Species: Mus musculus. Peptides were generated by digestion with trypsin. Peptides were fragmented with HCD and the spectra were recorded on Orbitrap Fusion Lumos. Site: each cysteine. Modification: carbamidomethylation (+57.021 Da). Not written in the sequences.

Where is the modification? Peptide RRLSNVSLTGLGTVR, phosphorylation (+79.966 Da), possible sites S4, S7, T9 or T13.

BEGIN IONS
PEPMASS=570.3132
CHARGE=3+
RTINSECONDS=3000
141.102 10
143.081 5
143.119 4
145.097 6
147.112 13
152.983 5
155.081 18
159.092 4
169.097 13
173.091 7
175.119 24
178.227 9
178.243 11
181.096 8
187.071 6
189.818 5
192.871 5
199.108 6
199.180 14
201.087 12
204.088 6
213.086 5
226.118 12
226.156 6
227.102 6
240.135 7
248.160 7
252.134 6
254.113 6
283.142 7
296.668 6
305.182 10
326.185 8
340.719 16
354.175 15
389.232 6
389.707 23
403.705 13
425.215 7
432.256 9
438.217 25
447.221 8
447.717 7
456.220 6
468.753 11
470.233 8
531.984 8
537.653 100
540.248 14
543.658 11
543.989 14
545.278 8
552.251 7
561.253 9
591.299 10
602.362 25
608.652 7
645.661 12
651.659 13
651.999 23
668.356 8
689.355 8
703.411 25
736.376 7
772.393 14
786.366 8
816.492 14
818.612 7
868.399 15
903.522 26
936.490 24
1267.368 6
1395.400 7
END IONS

Looking at b5²⁺ at 354.175, b6²⁺ at 403.705 and y9 at 903.522, the match is with S4, not with S7. The signal assigned to b5²⁺ at 354.175, y7 at 703.411 and y9 at 903.522 is compatible with S4 and not with T9. A modification at S4 accounts for y6 at 602.362, y7 at 703.411 and y9 at 903.522, whereas one at T13 does not. The modified site is S4, giving RRLS[Phospho]NVSLTGLGTVR.

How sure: secure, 99%
Annotation: 175.119 is y1 | 432.256 is y4 | 602.362 is y6 | 703.411 is y7 | 816.492 is y8 | 903.522 is y9 | 354.175 is b5²⁺ | 403.705 is b6²⁺ | 447.221 is b7²⁺ | 248.160 is b4-H3PO4²⁺ | 305.182 is b5-H3PO4²⁺ | 438.217 is b7-H2O²⁺ | 545.278 is b9-H2O²⁺ | 537.653 is prec-H3PO4³⁺